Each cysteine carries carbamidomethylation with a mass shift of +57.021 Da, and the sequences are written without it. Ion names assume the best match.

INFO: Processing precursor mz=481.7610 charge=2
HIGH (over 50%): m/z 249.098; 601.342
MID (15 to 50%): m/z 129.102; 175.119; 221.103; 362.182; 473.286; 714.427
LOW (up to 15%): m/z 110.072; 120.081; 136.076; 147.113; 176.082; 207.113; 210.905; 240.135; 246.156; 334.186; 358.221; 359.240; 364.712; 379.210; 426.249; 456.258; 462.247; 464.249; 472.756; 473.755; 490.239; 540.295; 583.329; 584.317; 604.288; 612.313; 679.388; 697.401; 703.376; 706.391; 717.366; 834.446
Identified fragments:
175.119: y1
246.156: y2
359.240: y3
473.286: y4
601.342: y5
714.427: y6
426.249: y7^2+
249.098: b2
362.182: b3
490.239: b4
604.288: b5
717.366: b6
456.258: y4-NH3
584.317: y5-NH3
697.401: y6-NH3
221.103: a2
334.186: a3
462.247: a4
472.756: precursor-H2O^2+
379.210: internal-HLQ
110.072: Imm-H
Proposed sequence: (pyro)-QHLQNLAR
Match confidence: very strong, 99%
PTMs: cyclisation to pyroglutamate on the N-terminus; Precursor mass error: -2.0 ppm; Share of listed intensity explained: 79%; Protein match: Serine/threonine-protein kinase SIK2 (SIK2, Q9H0K1); Protein positions: 600-607; Measured neutral mass: 961.507 Da

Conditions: Sample origin: Homo sapiens. The sample: material: cultured breast cancer cells. Digested with trypsin. The technique used to fragment the peptides was HCD.